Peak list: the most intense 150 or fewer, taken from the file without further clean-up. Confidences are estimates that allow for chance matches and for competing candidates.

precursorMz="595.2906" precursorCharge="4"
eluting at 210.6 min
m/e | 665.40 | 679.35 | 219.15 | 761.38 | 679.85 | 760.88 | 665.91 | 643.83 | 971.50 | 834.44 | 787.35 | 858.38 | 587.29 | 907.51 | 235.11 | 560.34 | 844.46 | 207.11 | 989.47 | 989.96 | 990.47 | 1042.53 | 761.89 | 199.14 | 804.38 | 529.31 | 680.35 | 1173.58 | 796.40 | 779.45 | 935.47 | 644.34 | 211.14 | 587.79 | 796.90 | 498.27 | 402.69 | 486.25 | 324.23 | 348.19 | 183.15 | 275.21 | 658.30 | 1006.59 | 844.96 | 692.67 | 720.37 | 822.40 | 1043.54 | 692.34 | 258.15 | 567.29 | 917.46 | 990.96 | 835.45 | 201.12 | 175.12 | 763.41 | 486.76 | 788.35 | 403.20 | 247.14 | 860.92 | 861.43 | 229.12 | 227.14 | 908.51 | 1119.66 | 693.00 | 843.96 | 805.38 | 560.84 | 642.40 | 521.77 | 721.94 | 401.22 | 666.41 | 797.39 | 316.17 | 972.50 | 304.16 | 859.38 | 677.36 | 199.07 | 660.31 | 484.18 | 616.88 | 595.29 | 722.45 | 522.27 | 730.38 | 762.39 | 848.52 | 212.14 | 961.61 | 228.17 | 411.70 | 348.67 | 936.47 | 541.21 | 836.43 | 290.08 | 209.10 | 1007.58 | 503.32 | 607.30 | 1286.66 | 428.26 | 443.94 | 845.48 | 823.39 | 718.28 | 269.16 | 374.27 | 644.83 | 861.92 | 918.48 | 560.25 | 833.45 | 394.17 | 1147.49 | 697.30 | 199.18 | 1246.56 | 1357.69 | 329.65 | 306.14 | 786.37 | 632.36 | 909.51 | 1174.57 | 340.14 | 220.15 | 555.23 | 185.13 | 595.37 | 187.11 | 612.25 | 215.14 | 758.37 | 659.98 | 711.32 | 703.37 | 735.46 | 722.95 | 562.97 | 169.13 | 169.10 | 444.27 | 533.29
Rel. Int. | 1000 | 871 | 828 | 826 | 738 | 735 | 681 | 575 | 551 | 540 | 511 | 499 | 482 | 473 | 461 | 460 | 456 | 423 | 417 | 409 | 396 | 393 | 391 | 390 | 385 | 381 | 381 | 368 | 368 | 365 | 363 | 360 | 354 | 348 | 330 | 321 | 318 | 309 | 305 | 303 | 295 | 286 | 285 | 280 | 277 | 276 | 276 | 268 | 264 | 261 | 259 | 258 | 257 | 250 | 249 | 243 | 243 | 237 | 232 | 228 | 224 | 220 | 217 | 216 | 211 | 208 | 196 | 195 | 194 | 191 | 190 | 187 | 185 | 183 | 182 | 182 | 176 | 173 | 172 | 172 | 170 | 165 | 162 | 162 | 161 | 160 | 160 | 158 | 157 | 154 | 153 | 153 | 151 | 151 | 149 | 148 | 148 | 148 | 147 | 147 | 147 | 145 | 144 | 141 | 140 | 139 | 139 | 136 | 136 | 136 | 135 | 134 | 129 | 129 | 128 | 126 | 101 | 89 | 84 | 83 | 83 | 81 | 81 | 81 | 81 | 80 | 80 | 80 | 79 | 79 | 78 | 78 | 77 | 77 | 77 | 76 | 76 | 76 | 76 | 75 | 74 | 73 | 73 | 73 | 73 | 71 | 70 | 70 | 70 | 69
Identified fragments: 219.15 is a2, 220.15 is a2 13C, 247.14 is b2, 275.21 is y2, 304.16 is b3, 306.14 is int. AYA, 340.14 is int. MAH, 348.19 is int. YAL, 374.27 is y3, 401.22 is b4, 484.18 is int. PPC(+57.02)E, 486.25 is y8^2, 486.76 is y8^2 13C, 498.27 is b5, 503.32 is y4, 521.77 is y9^2, 522.27 is y9^2 13C, 555.23 is int. PPC(+57.02)EA, 587.29 is y10^2, 587.79 is y10^2 13C, 595.29 is prec^4, 632.36 is y5, 643.83 is y11^2, 644.34 is y11^2 13C, 658.30 is b6, 659.98 is y17^3, 660.31 is y17^3 13C, 679.35 is y12^2, 679.85 is y12^2 13C, 680.35 is y12^2 13C2, 760.88 is y13^2, 761.38 is y13^2 13C, 761.89 is y13^2 13C2, 762.39 is y13^2 13C3, 763.41 is y6, 787.35 is b7, 788.35 is b7 13C, 796.40 is y14^2, 796.90 is y14^2 13C, 834.44 is y7, 835.45 is y7 13C, 858.38 is b8, 859.38 is b8 13C, 860.92 is y15^2, 861.43 is y15^2 13C, 861.92 is y15^2 13C2, 971.50 is y8, 972.50 is y8 13C, 989.47 is y17^2, 989.96 is y17^2 13C, 990.47 is y17^2 13C2, 1042.53 is y9, 1043.54 is y9 13C, 1173.58 is y10, 1174.57 is y10 13C, 1286.66 is y11, 1357.69 is y12
Matches:
1. VFGPPC(+57.02)EAYALMAHAMEEVKK, probability 0.99
Mods: carbamidomethylation on C6
Calculated monoisotopic mass: 2377.1269 Da
Precursor mass error: +2.7 ppm
Share of listed intensity explained: 48%
Bond coverage: 18 of 20
Observed mass: 2377.133 Da
Order not shown by the fragments: V1-F2
Looks chimeric with: HPVLC(+57.02)QSLLPILVQHITGPVR, charge 4, m/z 595.09; its peaks: 175.12 is y1, 428.26 is y4, 529.31 is y5, 607.30 is b5, 642.40 is y6, 779.45 is y7, 822.40 is b7, 907.51 is y8, 935.47 is b8, 1119.66 is y10

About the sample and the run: This one is from Homo sapiens. Fragmented using HCD.